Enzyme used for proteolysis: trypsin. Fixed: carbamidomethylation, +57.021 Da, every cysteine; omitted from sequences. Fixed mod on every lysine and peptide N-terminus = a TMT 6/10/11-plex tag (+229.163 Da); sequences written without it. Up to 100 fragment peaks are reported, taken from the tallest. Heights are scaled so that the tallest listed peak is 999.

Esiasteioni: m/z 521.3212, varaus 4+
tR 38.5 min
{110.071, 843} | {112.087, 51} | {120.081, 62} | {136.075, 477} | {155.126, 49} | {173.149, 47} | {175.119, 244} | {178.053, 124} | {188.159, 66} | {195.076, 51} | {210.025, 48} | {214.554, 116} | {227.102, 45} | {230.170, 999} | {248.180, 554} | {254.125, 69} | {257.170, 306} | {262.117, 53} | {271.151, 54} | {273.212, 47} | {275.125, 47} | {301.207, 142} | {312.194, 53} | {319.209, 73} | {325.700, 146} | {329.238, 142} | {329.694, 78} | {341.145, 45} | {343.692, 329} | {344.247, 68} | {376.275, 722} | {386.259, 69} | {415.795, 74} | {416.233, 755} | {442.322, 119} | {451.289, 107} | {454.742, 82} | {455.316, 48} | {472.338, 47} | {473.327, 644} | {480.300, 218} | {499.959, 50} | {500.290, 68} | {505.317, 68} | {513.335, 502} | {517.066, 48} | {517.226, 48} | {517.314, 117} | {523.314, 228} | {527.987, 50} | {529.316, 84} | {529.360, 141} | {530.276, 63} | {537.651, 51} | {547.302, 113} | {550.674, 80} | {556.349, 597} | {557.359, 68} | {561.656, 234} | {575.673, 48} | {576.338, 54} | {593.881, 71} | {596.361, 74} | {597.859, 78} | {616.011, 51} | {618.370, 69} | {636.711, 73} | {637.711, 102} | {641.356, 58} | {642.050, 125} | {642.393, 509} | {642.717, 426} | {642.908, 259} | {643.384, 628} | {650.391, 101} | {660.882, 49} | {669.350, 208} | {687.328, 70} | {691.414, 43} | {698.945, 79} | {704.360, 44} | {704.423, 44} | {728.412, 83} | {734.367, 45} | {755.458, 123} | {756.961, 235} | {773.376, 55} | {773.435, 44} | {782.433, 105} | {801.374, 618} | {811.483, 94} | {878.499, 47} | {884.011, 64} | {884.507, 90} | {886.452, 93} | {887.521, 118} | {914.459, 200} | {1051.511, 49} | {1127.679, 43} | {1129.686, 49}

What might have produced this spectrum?
ADNRLPENLKPK
Certainty: firm, 99%
Other candidates: none found

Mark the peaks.
- R-NH3 immonium, 112.087
- intact tag, 230.170
- a1, 273.212
- b1, 301.207
- internal-PEN, 341.145
- b4++, 343.692
- y1, 376.275
- y3++, 415.795
- b2, 416.233
- y2-H2O, 455.316
- y4++, 472.338
- y2, 473.327
- precursor-NH3++++, 517.066
- y5++, 529.360
- b3, 530.276
- y10+++, 556.349
- y6++, 593.881
- b4-NH3, 669.350
- y8++, 698.945
- b5-NH3, 782.433
- internal-PENLK, 811.483
- b6-H2O, 878.499

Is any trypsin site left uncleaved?
The chain stayed uncut after R4, which makes 1.

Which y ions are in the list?
y1, y2, y3, y4, y5, y6, y8 and y10.